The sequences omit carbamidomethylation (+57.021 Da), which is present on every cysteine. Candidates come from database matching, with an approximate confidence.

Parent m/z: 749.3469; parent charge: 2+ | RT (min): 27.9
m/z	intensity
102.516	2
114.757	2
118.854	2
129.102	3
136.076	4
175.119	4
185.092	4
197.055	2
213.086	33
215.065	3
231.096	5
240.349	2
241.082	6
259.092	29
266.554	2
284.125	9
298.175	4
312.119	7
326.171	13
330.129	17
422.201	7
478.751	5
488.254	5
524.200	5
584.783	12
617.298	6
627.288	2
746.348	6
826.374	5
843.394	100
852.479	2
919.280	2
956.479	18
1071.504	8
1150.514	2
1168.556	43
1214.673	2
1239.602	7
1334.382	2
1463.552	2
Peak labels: 175.12 -> y_1 | 488.25 -> y_4 | 617.30 -> y_5 | 746.35 -> y_6 | 843.39 -> y_7 | 422.20 -> y_7++ | 956.48 -> y_8 | 1071.50 -> y_9 | 1168.56 -> y_10 | 584.78 -> y_10++ | 1239.60 -> y_11 | 259.09 -> b_2 | 330.13 -> b_3 | 826.37 -> y_7-NH3 | 241.08 -> b_2-H2O | 312.12 -> b_3-H2O | 524.20 -> b_5-H2O | 231.10 -> a_2 | 185.09 -> int(PD-CO) | 213.09 -> int(PD) | 284.13 -> int(DAP) | 326.17 -> int(PDL)
Plausible peptides:
  (+42.01)-TDAPDLPEENQAR (0.99)
Modified residues: acetylation on the N-terminus
Chemical formula: C61H96N18O26
Calculated mass: 1496.6743 Da
Precursor mass error: +3.3 ppm
Explained intensity: 88%
Taxon: Homo sapiens

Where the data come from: Derived from Homo sapiens. Enzymatic digestion was performed using trypsin. How were the ions fragmented? By HCD.